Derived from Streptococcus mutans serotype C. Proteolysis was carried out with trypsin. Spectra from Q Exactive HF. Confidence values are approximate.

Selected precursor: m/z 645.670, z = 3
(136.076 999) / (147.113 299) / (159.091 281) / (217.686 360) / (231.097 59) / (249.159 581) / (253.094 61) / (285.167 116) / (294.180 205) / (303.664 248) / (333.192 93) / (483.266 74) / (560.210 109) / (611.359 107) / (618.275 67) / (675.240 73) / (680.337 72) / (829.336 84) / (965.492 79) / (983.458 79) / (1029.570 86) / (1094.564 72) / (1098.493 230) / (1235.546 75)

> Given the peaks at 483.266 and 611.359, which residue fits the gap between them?
The difference is 128.093, which corresponds to lysine (K), residue mass 128.095.

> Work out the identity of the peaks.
[(147.113, "y1 +K"), (333.192, "y2 +W"), (680.337, "y5 +EFA"), (965.492, "y8 +TAL"), (1094.564, "y9 +E"), (285.167, "b2 +RQ"), (483.266, "b4 +PT"), (611.359, "b5 +K"), (159.091, "immonium W")]

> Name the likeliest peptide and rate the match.
RQPTKTEETALEFAWK, 0.99

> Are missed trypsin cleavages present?
2, on the C-terminal side of R1 and K5.

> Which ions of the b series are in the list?
b2, b4 and b5.

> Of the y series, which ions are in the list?
y1, y2, y5, y8 and y9.

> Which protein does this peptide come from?
Bifunctional purine biosynthesis protein PurH (purH, Q8DWK8), residues 396 to 411.